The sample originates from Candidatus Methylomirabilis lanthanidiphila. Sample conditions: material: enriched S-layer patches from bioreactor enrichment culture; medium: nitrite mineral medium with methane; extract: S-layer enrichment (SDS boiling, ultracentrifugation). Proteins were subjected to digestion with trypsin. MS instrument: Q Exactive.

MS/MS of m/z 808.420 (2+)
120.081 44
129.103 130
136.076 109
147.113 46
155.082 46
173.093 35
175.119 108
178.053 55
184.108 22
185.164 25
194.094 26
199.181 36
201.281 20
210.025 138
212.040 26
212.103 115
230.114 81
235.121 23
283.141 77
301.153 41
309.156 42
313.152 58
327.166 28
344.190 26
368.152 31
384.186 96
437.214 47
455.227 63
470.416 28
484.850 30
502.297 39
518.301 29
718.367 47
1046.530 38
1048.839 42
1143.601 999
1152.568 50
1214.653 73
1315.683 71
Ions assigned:
* 175.119 = y1+
* 502.297 = y4+
* 1046.530 = y9+
* 1143.601 = y10+
* 1214.653 = y11+
* 1315.683 = y12+
* 173.093 = b2+
* 301.153 = b3+
* 155.082 = b2-H2O+
* 283.141 = b3-H2O+
* 384.186 = b4-H2O+
* 455.227 = b5-H2O+
* 212.103 = internal TQ-H2O
* 230.114 = internal TQ
Top hit: ATQTAPESTQVEVVR
Certainty: 99%
PTMs: none
Calculated monoisotopic mass: 1614.8213 Da
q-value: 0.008
Organism: Candidatus Methylomirabilis
Order not fixed by the main ion series: A1-T2, E7-V11, E12-V14